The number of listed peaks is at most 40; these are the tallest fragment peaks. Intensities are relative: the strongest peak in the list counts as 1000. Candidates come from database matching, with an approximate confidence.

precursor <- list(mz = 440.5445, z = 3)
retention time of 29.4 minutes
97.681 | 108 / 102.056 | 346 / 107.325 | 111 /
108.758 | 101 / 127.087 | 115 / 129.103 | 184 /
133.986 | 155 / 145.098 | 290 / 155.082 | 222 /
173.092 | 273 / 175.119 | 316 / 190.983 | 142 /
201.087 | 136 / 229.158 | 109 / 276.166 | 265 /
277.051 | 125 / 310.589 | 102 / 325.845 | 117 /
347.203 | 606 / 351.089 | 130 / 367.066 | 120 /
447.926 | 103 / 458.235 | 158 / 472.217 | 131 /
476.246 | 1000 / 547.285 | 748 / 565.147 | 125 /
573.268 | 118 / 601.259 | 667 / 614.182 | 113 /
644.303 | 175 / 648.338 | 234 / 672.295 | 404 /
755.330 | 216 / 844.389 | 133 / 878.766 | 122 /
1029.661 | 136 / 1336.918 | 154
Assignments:
- 175.119: y1 +R
- 276.166: y2 +T
- 347.203: y3 +A
- 476.246: y4 +E
- 547.285: y5 +A
- 648.338: y6 +T
- 472.217: b4
- 601.259: b5 +E
- 672.295: b6 +A
- 844.389: b8 +TA
- 573.268: b11^2+ +EAT
- 458.235: y4-H2O
- 755.330: b7-H2O
- 102.056: a1
- 644.303: a6
- 145.098: internal AT-CO
- 155.082: internal AT-H2O
- 173.092: internal AT
- 201.087: internal AE
Sequence: ERDAEATAEATR (very high)
Modified residues: none
Formula: C51H86N18O23
Precursor mass error: +0.3 ppm
Bond coverage: 8 of 11
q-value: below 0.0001
Protein's organism: Leishmania tarentolae
Stretches of unproven order: E1-A4

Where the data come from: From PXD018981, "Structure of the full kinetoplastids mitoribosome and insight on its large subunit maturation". The study's record names Leishmania tarentolae and Trypanosoma cruzi cruzi. Proteins were cut into peptides with trypsin. Measurements were performed with Q Exactive as the instrument.